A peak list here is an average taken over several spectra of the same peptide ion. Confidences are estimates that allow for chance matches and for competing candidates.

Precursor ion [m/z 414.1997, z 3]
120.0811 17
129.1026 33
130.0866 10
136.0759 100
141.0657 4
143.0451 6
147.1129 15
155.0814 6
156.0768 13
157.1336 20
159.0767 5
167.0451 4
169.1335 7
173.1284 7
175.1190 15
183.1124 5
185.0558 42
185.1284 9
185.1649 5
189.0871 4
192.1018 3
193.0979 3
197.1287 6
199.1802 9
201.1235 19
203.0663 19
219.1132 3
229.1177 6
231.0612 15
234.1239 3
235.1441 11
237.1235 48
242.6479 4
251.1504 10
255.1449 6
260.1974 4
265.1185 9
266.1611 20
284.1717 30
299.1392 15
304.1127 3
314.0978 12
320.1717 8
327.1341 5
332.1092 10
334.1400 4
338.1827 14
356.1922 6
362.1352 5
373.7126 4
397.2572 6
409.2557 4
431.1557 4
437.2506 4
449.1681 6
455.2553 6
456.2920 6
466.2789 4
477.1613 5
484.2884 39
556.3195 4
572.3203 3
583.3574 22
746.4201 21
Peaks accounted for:
136.0759  imm. Y
237.1235  internal TY-CO
484.2884  y4
129.1026  y1-H2O
284.1717  y2
583.3574  y5
746.4201  y6
266.1611  y2-H2O
201.1235  internal SL
203.0663  a2
147.1129  y1
299.1392  internal YY-CO
231.0612  b2
338.1827  internal SLH
314.0978  b3-H2O
251.1504  internal LH
130.0866  y1-NH3
332.1092  b3
265.1185  internal TY
320.1717  internal SLH-H2O
173.1284  internal SL-CO
397.2572  y3
477.1613  b4-H2O
327.1341  internal YY
183.1124  internal SL-H2O
373.7126  y6++
242.6479  y4++
466.2789  y4-H2O
437.2506  internal VSLH
304.1127  a3
Candidate: DDTYYVSLHK
Confidence: confident
Competing matches: none found
PTMs: none
Molecular formula: C56H81N13O19
Calculated monoisotopic mass: 1239.5772 Da
Bonds covered: 8 of 9
Protein: Protease 2 (ptrB, P24555)
Location: 221-230
Taxon: Escherichia coli

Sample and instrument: Biological source: Escherichia coli. Fragmentation: HCD.